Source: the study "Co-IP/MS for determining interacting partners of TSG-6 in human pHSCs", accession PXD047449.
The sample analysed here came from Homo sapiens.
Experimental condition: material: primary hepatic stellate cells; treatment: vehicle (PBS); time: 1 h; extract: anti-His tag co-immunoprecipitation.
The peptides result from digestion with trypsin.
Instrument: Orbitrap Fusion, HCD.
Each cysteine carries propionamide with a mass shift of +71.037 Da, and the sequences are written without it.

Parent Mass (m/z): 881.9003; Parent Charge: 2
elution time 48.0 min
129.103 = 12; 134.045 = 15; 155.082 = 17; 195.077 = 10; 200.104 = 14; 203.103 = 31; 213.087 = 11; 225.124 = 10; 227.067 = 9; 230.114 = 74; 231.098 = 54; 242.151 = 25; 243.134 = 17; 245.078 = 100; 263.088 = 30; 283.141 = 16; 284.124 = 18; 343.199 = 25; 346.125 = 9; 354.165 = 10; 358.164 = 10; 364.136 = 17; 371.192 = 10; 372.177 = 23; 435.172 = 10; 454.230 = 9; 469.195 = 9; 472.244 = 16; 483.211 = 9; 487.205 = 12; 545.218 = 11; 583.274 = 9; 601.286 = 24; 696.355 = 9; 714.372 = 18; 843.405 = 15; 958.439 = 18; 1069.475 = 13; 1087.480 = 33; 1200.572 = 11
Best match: TQLEELEDELQATED
Match probability: 99%
Lower-ranked matches: none in contention
PTMs: none; Precursor mass error: +3.9 ppm; Bond coverage: 13 of 14; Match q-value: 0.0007; Termini: one end was not made by the enzyme
Annotation:
129.103 = 12 "?"; 134.045 = 15 "y1"; 155.082 = 17 "?"; 195.077 = 10 "?"; 200.104 = 14 "int QA"; 203.103 = 31 "int TE-CO"; 213.087 = 11 "b2-NH3"; 225.124 = 10 "int LE-H2O"; 227.067 = 9 "?"; 230.114 = 74 "b2"; 231.098 = 54 "int TE"; 242.151 = 25 "int QL"; 243.134 = 17 "int LE"; 245.078 = 100 "y2-H2O"; 263.088 = 30 "y2"; 283.141 = 16 "?"; 284.124 = 18 "?"; 343.199 = 25 "b3"; 346.125 = 9 "y3-H2O"; 354.165 = 10 "int LEE-H2O"; 358.164 = 10 "int LED"; 364.136 = 17 "y3"; 371.192 = 10 "int QLE"; 372.177 = 23 "int LEE"; 435.172 = 10 "y4"; 454.230 = 9 "b4-H2O"; 469.195 = 9 "?"; 472.244 = 16 "b4"; 483.211 = 9 "?"; 487.205 = 12 "int ELED"; 545.218 = 11 "y5-H2O"; 583.274 = 9 "b5-H2O"; 601.286 = 24 "b5"; 696.355 = 9 "b6-H2O"; 714.372 = 18 "b6"; 843.405 = 15 "b7"; 958.439 = 18 "b8"; 1069.475 = 13 "b9-H2O"; 1087.480 = 33 "b9"; 1200.572 = 11 "b10"